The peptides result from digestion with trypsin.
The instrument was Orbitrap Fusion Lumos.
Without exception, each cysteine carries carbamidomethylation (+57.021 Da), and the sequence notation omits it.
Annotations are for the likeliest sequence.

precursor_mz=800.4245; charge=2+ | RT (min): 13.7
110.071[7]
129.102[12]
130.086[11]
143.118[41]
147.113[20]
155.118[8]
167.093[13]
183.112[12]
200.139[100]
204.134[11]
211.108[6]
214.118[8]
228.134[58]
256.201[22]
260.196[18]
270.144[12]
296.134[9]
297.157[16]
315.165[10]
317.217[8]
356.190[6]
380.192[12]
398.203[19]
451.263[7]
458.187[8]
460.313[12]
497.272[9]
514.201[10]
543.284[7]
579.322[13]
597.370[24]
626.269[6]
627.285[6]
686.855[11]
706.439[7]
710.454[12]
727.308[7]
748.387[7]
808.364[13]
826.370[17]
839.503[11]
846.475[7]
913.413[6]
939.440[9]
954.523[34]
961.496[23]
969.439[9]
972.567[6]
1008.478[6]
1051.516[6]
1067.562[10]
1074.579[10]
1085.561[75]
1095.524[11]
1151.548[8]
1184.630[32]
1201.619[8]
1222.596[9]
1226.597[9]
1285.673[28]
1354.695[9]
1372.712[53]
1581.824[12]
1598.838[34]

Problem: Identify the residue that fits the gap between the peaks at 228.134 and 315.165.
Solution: The spacing comes out at 87.031. That corresponds to serine (S), residue mass 87.032.

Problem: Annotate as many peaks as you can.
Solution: {"147.113": "y1 +K", "260.196": "y2 +L", "460.313": "y4 +TV", "597.370": "y5 +H", "710.454": "y6 +I", "839.503": "y7 +E", "954.523": "y8 +D", "1085.561": "y9 +M", "543.284": "y9^2", "1184.630": "y10 +V", "1285.673": "y11 +T", "1372.712": "y12 +S", "686.855": "y12^2", "228.134": "b2 +NL", "315.165": "b3 +S", "129.102": "y1-H2O", "130.086": "y1-NH3", "1067.562": "y9-H2O", "1354.695": "y12-H2O", "211.108": "b2-NH3", "297.157": "b3-H2O", "398.203": "b4-H2O", "497.272": "b5-H2O", "200.139": "a2", "380.192": "int EIH", "451.263": "int IHTV", "110.071": "imm. H"}

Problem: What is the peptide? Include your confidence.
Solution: NLSTVMDEIHTVLK
Conf.: very strong, 99%

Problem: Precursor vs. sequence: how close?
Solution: The calculated m/z comes out at 800.4242, for an error of +0.4 ppm.